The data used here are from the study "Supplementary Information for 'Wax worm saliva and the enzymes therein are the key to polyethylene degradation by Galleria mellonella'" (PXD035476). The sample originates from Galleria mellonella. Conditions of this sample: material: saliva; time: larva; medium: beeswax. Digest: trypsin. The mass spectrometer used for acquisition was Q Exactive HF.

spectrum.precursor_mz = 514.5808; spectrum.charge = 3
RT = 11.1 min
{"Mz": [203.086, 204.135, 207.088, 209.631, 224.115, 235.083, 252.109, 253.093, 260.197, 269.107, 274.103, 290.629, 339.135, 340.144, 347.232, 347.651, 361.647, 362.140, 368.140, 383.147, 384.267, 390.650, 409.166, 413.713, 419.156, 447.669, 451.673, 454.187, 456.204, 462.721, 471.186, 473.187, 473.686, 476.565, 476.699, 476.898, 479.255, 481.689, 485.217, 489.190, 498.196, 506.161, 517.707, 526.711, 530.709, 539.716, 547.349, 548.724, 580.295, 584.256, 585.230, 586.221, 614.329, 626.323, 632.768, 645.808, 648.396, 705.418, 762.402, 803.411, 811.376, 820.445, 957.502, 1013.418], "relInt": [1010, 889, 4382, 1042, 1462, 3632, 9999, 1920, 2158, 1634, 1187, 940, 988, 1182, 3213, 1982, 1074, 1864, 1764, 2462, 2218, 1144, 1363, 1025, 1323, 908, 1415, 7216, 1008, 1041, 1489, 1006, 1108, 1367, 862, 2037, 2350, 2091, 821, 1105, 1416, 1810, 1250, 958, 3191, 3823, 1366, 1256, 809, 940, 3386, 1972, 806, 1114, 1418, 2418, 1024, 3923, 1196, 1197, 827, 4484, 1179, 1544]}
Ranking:
#1 (cam)-GHMAMHDGTTVSLK (0.45)
#2 GH(cam)MAMHDGTTVSLK (0.30)
#3 another sequence or form (0.25)
Too few site-determining ions to place the modification firmly.
Observed mass: 1540.721 Da
Explained peaks, assuming the first: 252.109 is b2, 454.187 is b4, 820.445 is y8, 705.418 is y7, 539.716 is b10-H2O 2+, 585.230 is b5, 347.232 is y3, 383.147 is b3, 645.808 is y12 2+, 479.255 is y9 2+, 260.197 is y2, 476.898 is y13 3+ isotope, 253.093 is int(HD), 269.107 is int(HM), 471.186 is int(HMAM), 224.115 is a2, 632.768 is b12-H2O 2+, 498.196 is b9 2+, 476.565 is y13 3+, 547.349 is y5, 419.156 is b7 2+, 548.724 is b10 2+, 803.411 is y8-NH3, 274.103 is int(DGT), 340.144 is int(HMA), 957.502 is y9, 489.190 is b9-H2O 2+, 361.647 is b6 2+, 648.396 is y6, 203.086 is int(MA), 447.669 is b8 2+, 580.295 is y11 2+